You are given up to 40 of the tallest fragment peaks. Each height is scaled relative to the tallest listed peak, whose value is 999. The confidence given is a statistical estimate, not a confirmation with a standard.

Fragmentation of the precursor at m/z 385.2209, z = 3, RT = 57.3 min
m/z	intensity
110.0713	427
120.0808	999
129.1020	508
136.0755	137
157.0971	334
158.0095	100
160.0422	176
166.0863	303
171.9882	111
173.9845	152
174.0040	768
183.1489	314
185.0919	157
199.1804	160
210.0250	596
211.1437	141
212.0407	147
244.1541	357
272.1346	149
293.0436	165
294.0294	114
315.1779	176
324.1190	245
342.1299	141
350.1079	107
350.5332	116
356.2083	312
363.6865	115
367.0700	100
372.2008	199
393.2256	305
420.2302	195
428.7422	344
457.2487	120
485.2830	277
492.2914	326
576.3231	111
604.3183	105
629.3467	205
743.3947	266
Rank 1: SPIINHVARF
ID confidence: near certain
Could also be: none
Mods: none | Theoretical neutral mass: 1152.6404 Da | Measured neutral mass: 1152.641 Da | Order not fixed by the main ion series: A8-R9
Fragment annotation: Imm-H = 110.0713, Imm-F = 120.0808, a2 = 157.0971, y1 = 166.0863, internal PI-CO = 183.1489, b2 = 185.0919, internal PI = 211.1437, y5 2+ = 315.1779, y9 3+ = 356.2083, y6-NH3 2+ = 363.6865, y6 2+ = 372.2008, y3 = 393.2256, y7-NH3 2+ = 420.2302, y7 2+ = 428.7422, y8 2+ = 485.2830, y4 = 492.2914, y5 = 629.3467, y6 = 743.3947

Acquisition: The sample analysed here came from Homo sapiens. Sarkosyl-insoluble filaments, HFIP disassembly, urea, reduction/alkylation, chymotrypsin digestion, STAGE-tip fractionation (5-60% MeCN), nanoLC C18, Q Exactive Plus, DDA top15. Sample conditions: material: prefrontal cortex, sarkosyl-insoluble filament extract; clinical group: FTLD-TDP type C; extract: sarkosyl-insoluble, chymotrypsin digest; fraction: 1. The protein sample was treated with chymotrypsin for digestion. Recorded with HCD fragmentation (instrument: Q Exactive Plus).